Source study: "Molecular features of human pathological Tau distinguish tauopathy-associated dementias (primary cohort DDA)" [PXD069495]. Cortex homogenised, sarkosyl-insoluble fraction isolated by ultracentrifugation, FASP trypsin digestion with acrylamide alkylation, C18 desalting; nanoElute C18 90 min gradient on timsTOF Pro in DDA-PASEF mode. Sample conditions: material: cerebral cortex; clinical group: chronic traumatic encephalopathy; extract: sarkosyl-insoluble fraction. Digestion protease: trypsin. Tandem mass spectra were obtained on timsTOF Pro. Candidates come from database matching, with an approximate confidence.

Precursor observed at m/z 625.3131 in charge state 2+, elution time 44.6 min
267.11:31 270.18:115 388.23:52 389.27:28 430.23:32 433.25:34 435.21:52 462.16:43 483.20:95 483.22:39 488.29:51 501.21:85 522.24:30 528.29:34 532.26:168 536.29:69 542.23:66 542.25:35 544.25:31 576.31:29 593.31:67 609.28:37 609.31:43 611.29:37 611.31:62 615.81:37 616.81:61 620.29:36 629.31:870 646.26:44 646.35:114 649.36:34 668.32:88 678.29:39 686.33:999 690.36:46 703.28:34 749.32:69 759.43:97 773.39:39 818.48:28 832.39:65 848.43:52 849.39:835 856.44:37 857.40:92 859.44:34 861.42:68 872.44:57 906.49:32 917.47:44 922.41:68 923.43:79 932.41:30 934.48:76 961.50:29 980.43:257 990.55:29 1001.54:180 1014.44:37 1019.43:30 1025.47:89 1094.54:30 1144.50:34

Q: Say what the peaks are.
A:
y4 435.21
y5 +P 532.26
y6 +P 629.31
y7 +G 686.33
y8 +Y 849.39
y9 +M 980.43
b3 +GVL 270.18
b9 872.44
int(PPGC(+71.04)G) 483.20

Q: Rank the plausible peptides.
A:
* GVLMYGPPGC(+71.04)GK: 99%